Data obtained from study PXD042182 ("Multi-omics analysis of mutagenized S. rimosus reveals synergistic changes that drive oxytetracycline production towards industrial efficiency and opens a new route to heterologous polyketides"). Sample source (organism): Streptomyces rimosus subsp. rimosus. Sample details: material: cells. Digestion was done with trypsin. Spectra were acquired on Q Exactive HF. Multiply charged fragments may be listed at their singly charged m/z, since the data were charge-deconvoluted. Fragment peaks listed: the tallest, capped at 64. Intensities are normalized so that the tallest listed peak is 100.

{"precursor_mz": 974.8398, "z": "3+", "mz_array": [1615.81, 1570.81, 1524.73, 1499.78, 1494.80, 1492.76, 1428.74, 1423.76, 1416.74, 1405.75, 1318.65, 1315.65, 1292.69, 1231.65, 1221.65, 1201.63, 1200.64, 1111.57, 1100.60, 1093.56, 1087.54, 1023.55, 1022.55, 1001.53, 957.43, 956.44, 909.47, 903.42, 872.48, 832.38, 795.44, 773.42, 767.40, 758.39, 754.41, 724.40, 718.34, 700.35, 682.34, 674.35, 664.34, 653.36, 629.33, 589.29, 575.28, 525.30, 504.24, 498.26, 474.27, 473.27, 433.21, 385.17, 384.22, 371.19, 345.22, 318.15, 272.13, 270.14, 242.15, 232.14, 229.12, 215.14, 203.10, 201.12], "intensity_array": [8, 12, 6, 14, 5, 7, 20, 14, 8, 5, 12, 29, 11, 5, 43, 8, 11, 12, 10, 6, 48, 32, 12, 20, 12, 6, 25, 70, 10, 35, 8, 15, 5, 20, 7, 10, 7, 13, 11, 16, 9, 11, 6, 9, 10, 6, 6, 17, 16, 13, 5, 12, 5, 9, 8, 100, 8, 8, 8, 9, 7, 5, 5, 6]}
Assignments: 232.14 -> y2; 345.22 -> y3; 474.27 -> y4; 589.29 -> y5; 718.34 -> y6; 832.38 -> y7; 903.42 -> y8; 1087.54 -> y10; 1200.64 -> y11; 1315.65 -> y12; 1428.74 -> y13; 1499.78 -> y14; 1570.81 -> y15; 203.10 -> b2; 371.19 -> b4; 700.35 -> b7; 1111.57 -> b12; 1423.76 -> b15; 1494.80 -> b16; 956.44 -> y9-18; 957.43 -> y9-17; 682.34 -> b7-18; 1093.56 -> b12-18; 1405.75 -> b15-18; 201.12 -> int. DL-28; 229.12 -> int. DL; 242.15 -> int. LQ; 384.22 -> int. AALQ; 385.17 -> int. PATD; 498.26 -> int. PATDL; 525.30 -> int. PATAAL
Peptide call: TTPATDLPATAALQAALDLIAANEDELGR
Est. probability: 0.99
Formula: C125H208N34O46
Calculated mass: 2921.4982 Da
Mass error: -0.2 ppm
Backbone bonds with an ion: 17 of 28
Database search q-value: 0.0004
Taxon: Streptomyces rimosus
Order not shown by the fragments: P3-A4, T5-L7, P8-A12, L13-Q14, I20-A21, G28-R29